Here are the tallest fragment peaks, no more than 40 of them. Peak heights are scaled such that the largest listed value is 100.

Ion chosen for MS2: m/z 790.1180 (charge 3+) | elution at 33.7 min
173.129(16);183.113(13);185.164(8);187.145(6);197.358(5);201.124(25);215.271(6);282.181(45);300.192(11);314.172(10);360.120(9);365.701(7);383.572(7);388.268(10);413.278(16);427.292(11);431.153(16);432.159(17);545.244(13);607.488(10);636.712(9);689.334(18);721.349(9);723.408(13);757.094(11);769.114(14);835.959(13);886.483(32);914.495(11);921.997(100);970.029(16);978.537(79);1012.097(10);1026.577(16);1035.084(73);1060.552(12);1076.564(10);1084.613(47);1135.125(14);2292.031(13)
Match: VTVLIATGFHRPTTREELISK
Assignment confidence: very likely, 90%
Calculated mass: 2367.3274 Da | Explained intensity: 70% | Backbone bonds with an ion: 7 of 20 | Protein match: Uncharacterized protein (ANACAC_01344, B0MCQ2) | Position in protein: 99-119 | Organism: Anaerostipes caccae | Precursor neutral mass: 2367.332 Da | Residues whose order the peaks leave open: G8-K21
Peak labels: y_16 2+ 921.997 | y_17 2+ 978.537 | y_18 2+ 1035.084 | y_19 2+ 1084.613 | b_3-H2O 282.181 | y_15 2+ 886.483 | b_2 201.124 | y_18-NH3 2+ 1026.577 | b_4 413.278 | a_2 173.129 | y_17-NH3 2+ 970.029 | y_20 2+ 1135.125 | y_14 2+ 835.959 | y_19 3+ 723.408 | b_2-H2O 183.113 | int(TVLI) 427.292 | b_3 300.192 | y_20 3+ 757.094

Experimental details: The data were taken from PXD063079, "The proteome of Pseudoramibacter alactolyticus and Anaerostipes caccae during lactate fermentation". Species listed for the study: Anaerostipes caccae and Pseudoramibacter alactolyticus. Sample conditions: material: cells; time: mid-exponential phase. Digestion protease: trypsin. Note that the data were acquired on Q Exactive with HCD fragmentation.